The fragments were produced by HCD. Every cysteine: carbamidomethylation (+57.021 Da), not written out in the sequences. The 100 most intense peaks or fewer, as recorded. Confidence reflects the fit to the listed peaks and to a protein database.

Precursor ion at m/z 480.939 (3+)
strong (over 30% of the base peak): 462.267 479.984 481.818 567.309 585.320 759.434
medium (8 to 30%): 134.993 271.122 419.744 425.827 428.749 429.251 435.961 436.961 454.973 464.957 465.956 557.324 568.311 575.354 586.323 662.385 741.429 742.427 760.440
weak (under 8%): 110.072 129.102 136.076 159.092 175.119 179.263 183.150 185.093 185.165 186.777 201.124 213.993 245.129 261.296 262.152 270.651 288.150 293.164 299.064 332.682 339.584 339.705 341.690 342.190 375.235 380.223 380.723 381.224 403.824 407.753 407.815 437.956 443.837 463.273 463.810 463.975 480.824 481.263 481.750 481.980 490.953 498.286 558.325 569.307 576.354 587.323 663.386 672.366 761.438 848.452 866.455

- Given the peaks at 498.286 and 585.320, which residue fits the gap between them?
  Gap of 87.034 observed, consistent with residue mass 87.032 for serine (S).

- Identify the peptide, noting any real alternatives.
  MRPLSPPSLSLSR - 0.99

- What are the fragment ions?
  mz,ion
585.32,b5
759.43,y7
567.31,b5-H2O
462.27,y4
428.75,y8^2
662.39,y6
760.44,y7+i
741.43,y7-H2O
586.32,b5+i
429.25,y8^2+i
575.35,y5
557.32,a5
271.12,b2-NH3
568.31,b5-H2O+i
419.74,y8-H2O^2
742.43,y7-H2O+i
866.46,b8
175.12,y1
332.68,b6-H2O^2
375.24,y3
341.69,b6^2
587.32,b5+2i
761.44,y7+2i
663.39,y6+i
463.27,y4+i
848.45,b8-H2O
342.19,b6^2+i
380.22,y7^2
293.16,b5^2
201.12,internal LS
498.29,b4
288.15,b2
576.35,y5+i
558.33,a5+i
185.09,internal SP
262.15,y2

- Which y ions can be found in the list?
  y1, y2, y3, y4, y5, y6, y7 and y8.

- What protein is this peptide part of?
  Protoheme IX farnesyltransferase, mitochondrial (COX10, Q12887), residues 99 to 111.

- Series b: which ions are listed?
  b2, b4, b5, b6 and b8.